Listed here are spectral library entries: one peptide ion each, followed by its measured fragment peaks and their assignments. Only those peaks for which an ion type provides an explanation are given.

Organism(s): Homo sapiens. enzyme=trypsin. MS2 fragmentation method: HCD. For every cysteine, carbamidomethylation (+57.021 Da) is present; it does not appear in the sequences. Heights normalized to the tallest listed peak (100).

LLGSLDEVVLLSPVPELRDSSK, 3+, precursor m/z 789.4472
129.103 <6.9> "y1-H2O"
130.087 <5.9> "y1-NH3"
143.119 <4.8> "int(LG-CO)"
147.113 <11.0> "y1"
169.134 <6.7> "int(PV-CO)"
171.113 <9.3> "int(LG)"
173.129 <5.3> "int(SL-CO)"
183.114 <7.3> "int(SL-H2O)"
185.093 <7.8> "int(SP)"
197.129 <7.2> "int(PV)"
199.181 <100.0> "a2"
201.124 <19.6> "int(SL)"
213.161 <6.9> "int(VL)"
227.176 <34.8> "b2"
229.119 <11.4> "int(LD)"
240.136 <8.4> "int(LGS-H2O)"
245.078 <7.3> "int(DE)"
258.146 <8.1> "int(LGS)"
284.198 <8.4> "b3"
321.178 <5.0> "y3"
344.147 <8.4> "int(DEV)"
353.221 <9.1> "b4-H2O"
371.232 <6.3> "b4"
373.174 <4.8> "int(GSLD)"
443.215 <6.0> "int(DEVV)"
466.250 <18.2> "y8 2+"
564.313 <11.1> "y10 2+"
607.825 <10.8> "y11 2+"
664.364 <9.3> "y12 2+"
705.389 <7.5> "y6"
720.907 <10.5> "y13 2+"
770.444 <12.7> "y14 2+"
770.951 <13.5> "y14 2+ isotope"
827.452 <6.0> "b8"
884.495 <9.9> "y16 2+"
908.512 <6.4> "b9-H2O"
914.463 <5.3> "y8-NH3"
926.522 <15.3> "b9"
931.487 <50.0> "y8"
942.012 <10.2> "y17 2+"
998.543 <6.2> "y18 2+"
1039.604 <5.6> "b10"
1070.587 <43.8> "y20 2+"
1127.119 <7.7> "y21 2+"
1127.613 <56.9> "y10"
1214.642 <43.2> "y11"
1327.725 <20.9> "y12"
1440.818 <16.9> "y13"
1539.876 <6.0> "y14"
Confidence in the match: very high, 99%

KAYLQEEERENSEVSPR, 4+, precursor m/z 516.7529
136.075 <18.2> "immonium Y"
175.118 <15.4> "y1"
180.104 <2.7> "y3 2+"
183.112 <3.6> "b2-NH3"
187.106 <2.3> "int(VS)"
199.070 <5.5> "int(SE-H2O)"
200.138 <4.7> "b2"
207.112 <12.1> "int(AY-CO)"
217.080 <3.9> "int(SE)"
229.638 <3.3> "y4 2+"
235.106 <6.2> "int(AY)"
242.148 <3.8> "int(LQ)"
255.144 <11.9> "y2-NH3"
272.170 <25.1> "y2"
342.173 <3.1> "y3-NH3"
345.190 <5.5> "b3-H2O"
348.189 <2.7> "int(AYL)"
359.201 <75.2> "y3"
363.200 <16.1> "b3"
440.262 <3.6> "y4-H2O"
448.289 <4.6> "a4"
458.269 <100.0> "y4"
476.285 <31.3> "b4"
537.268 <6.8> "y9 2+"
567.931 <2.3> "y14 3+"
569.301 <6.7> "y5-H2O"
587.310 <18.1> "y5"
592.782 <6.7> "y10-H2O 2+"
593.281 <7.1> "y10-H2O 2+ isotope"
601.788 <20.8> "y10 2+"
604.342 <8.6> "b5"
630.296 <2.3> "b10-NH3 2+"
638.811 <6.5> "b10 2+"
657.303 <10.2> "y11-H2O 2+"
666.309 <28.2> "y11 2+"
674.343 <2.6> "y6"
687.317 <7.4> "b11-NH3 2+"
695.829 <18.8> "b11 2+"
721.826 <19.4> "y12-H2O 2+"
730.343 <17.7> "b12-H2O 2+"
730.833 <57.9> "y12 2+"
733.382 <6.2> "b6"
739.344 <15.9> "b12 2+"
786.350 <8.7> "y13-NH3 2+"
803.865 <17.9> "b13 2+"
804.367 <20.0> "b13 2+ isotope"
Confidence in the match: very high, 99%

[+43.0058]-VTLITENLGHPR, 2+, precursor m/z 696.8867
110.071 <4.0> "immonium H"
115.087 <15.6> "a1"
143.082 <25.7> "b1"
175.119 <4.4> "y1"
187.144 <14.0> "int(TL-CO)"
197.129 <1.9> "int(TL-H2O)"
215.139 <15.4> "int(TL)"
216.135 <4.1> "a2"
226.119 <39.6> "b2-H2O"
244.095 <1.3> "int(EN)"
244.130 <60.7> "b2"
255.145 <3.9> "y2-NH3"
272.172 <32.7> "y2"
328.224 <3.8> "int(TLI)"
329.218 <4.8> "a3"
339.203 <41.9> "b3-H2O"
357.214 <29.5> "b3"
392.205 <1.8> "y3-NH3"
409.232 <7.3> "y3"
449.225 <1.7> "y4-NH3"
462.240 <3.6> "y8 2+"
466.253 <17.2> "y4"
470.299 <4.9> "b4"
509.775 <1.7> "y9-H2O 2+"
518.778 <1.8> "y9 2+"
553.335 <2.0> "b5-H2O"
575.325 <1.9> "y10 2+"
579.338 <8.4> "y5"
676.351 <3.0> "y6-NH3"
682.381 <1.5> "b6-H2O"
693.380 <22.8> "y6"
804.414 <3.1> "y7-H2O"
822.423 <26.3> "y7"
905.462 <3.2> "y8-H2O"
906.447 <6.3> "y8-NH3"
923.472 <100.0> "y8"
1018.550 <3.4> "y9-H2O"
1019.528 <4.2> "y9-NH3"
1036.555 <53.4> "y9"
1149.638 <12.2> "y10"
1250.687 <6.2> "y11"
Confidence in the match: very high, 99%